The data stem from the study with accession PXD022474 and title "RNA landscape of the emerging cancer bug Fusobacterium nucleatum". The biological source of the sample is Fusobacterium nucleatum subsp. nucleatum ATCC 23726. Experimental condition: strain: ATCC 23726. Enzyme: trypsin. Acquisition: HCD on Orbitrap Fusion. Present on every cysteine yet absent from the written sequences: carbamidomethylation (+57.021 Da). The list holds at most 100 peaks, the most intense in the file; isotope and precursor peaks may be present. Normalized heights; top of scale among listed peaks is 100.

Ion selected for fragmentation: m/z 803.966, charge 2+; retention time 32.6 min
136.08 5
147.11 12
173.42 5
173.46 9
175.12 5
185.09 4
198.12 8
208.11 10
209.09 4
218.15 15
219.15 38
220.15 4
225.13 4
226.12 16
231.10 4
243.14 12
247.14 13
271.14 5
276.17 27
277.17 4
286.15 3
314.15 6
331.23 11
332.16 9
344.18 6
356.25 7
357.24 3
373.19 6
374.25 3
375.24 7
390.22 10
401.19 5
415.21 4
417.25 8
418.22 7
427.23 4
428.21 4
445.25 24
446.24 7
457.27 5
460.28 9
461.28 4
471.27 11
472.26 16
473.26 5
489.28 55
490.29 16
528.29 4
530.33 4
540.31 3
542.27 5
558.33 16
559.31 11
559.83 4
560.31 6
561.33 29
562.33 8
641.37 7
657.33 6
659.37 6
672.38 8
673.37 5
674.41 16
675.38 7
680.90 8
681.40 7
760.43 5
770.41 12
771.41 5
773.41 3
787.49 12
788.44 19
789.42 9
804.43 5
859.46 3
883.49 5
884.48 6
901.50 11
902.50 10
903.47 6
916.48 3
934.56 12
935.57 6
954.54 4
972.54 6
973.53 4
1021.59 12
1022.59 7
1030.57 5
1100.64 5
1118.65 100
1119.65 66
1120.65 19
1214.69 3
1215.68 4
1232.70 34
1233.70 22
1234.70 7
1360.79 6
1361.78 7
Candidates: {"VFKNPSFLITELAK": 0.99}
PTMs: none; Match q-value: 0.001; From protein: UDP-N-acetylglucosamine 4,6-dehydratase (pseB, D5RFG3); Location: 232-245; Protein's organism: Fusobacterium nucleatum; Neutral mass: 1605.917 Da; Order not shown by the fragments: V1-F2
Fragment matches: 147.11 y1 | 218.15 y2 | 331.23 y3 | 460.28 y4 | 561.33 y5 | 674.41 y6 | 787.49 y7 | 934.56 y8 | 1021.59 y9 | 1118.65 y10 | 559.83 y10(2+) | 1232.70 y11 | 1360.79 y12 | 680.90 y12(2+) | 247.14 b2 | 375.24 b3 | 489.28 b4 | 673.37 b6 | 1100.64 y10-H2O | 1214.69 y11-H2O | 1215.68 y11-NH3 | 672.38 y12-NH3(2+) | 357.24 b3-H2O | 471.27 b4-H2O | 472.26 b4-NH3 | 916.48 b8-NH3 | 219.15 a2 | 185.09 PS internal | 231.10 TE internal | 243.14 KN internal | 276.17 FK internal | 314.15 PSF-H2O internal | 332.16 PSF internal | 344.18 ITE internal | 390.22 FKN internal | 427.23 KNPS internal | 445.25 PSFL internal | 457.27 LITE internal | 461.28 SFLI internal | 558.33 PSFLI internal | 659.37 PSFLIT internal | 220.15 a2 isotope | 277.17 FK internal isotope | 490.29 b4 isotope | 562.33 y5 isotope | 681.40 y12(2+) isotope | 935.57 y8 isotope | 1022.59 y9 isotope | 1119.65 y10 isotope | 1120.65 y10 2nd isotope | 1233.70 y11 isotope | 1234.70 y11 2nd isotope | 1361.78 y12 isotope